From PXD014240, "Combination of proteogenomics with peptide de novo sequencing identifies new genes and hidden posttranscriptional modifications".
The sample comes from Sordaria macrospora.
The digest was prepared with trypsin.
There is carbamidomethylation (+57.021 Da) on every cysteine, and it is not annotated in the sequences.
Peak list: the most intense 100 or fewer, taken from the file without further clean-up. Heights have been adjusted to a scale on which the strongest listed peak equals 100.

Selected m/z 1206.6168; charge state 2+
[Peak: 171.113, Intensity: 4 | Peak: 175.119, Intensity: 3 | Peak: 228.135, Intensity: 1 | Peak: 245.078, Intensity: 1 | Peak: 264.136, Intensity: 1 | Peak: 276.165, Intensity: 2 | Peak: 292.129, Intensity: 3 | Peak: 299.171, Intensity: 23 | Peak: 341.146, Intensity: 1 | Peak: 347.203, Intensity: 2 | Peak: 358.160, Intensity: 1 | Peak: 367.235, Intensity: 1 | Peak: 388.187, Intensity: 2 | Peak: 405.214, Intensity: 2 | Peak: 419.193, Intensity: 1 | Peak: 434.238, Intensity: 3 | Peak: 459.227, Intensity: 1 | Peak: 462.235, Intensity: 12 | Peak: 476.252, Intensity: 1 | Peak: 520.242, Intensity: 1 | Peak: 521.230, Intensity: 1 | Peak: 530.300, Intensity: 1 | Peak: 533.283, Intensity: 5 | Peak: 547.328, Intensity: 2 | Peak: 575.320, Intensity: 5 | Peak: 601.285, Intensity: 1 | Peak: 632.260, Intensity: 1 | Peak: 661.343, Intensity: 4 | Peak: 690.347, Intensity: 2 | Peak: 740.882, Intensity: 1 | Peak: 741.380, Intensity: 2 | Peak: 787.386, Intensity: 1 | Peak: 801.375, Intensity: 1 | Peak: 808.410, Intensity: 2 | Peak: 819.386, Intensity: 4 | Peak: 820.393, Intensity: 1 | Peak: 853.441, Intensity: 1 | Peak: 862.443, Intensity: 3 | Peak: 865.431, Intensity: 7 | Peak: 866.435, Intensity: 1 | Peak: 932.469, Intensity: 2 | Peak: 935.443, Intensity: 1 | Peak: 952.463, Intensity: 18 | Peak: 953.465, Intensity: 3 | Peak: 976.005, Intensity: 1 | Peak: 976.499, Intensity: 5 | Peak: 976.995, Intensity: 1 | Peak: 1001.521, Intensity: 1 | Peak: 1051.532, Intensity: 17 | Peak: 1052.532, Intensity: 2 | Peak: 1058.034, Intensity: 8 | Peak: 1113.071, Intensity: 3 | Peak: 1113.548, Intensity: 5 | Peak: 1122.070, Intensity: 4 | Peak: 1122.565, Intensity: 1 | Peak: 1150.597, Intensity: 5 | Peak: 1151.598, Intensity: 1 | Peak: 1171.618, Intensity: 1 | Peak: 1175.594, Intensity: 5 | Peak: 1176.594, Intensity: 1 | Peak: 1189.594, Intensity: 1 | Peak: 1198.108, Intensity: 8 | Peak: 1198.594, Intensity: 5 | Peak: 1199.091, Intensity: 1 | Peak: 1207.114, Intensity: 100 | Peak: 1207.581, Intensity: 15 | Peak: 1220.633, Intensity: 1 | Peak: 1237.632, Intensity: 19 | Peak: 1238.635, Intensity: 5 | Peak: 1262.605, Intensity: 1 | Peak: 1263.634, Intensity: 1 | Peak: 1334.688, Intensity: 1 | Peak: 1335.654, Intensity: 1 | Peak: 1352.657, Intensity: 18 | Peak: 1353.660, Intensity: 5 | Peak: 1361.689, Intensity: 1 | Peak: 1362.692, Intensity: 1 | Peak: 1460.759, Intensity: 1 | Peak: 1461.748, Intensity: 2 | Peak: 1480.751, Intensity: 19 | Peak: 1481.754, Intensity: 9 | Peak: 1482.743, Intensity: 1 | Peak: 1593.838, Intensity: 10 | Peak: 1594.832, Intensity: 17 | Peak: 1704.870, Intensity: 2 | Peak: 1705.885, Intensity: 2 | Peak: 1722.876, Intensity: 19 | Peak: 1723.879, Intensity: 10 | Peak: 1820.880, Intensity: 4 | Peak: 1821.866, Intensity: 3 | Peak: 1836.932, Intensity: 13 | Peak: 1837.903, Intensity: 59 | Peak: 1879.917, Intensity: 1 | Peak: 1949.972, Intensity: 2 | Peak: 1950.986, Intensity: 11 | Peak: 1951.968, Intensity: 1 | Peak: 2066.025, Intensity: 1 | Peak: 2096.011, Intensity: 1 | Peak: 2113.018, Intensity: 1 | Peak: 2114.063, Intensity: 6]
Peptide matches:
1. AVQYLN[Deamidated]EIKDSVVSGFQWATR (confident, 99%)
PTMs: deamidation on N6
Calculated monoisotopic mass: 2411.2121 Da
Precursor mass error: +2.9 ppm
Cleavages seen: 19 of 20
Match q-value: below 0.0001
Organism: Sordaria macrospora
Observed mass: 2411.219 Da
Order taken from the database: A1-V2
Identified fragments:
1837.903	y16
299.171	b3
1722.876	y15
1237.632	y11
1480.751	y13
952.463	y8
1352.657	y12
1594.832	y14+i
1051.532	y9
462.235	b4
1950.986	y17
1593.838	y14
1723.879	y15+i
1481.754	y13+i
1198.108	parent-NH3^2
865.431	y7
2114.063	y18
1238.635	y11+i
575.320	b5
1353.660	y12+i
533.283	y4
1175.594	b10
1150.597	y10
1820.880	y16-NH3
171.113	b2
819.386	b7
661.343	y5
434.238	a4
292.129	int QY
953.465	y8+i
175.119	y1
1052.532	y9+i
347.203	y3
808.410	y6
690.347	b6
932.469	b8
1705.885	y15-H2O+i
276.165	y2
405.214	int QYL
1704.870	y15-H2O
520.242	int QYLN[Deamidated]
358.160	int LN[Deamidated]E
264.136	int QY-CO
1361.689	b12
245.078	int N[Deamidated]E
866.435	y7+i
228.135	int VQ
1362.692	b12+i
1151.598	y10+i
1460.759	b13
740.882	y13^2
1176.594	b10+i
976.005	y17^2
820.393	b7+i
935.443	y8-NH3
2066.025	b18
801.375	b7-H2O
853.441	y15-NH3^2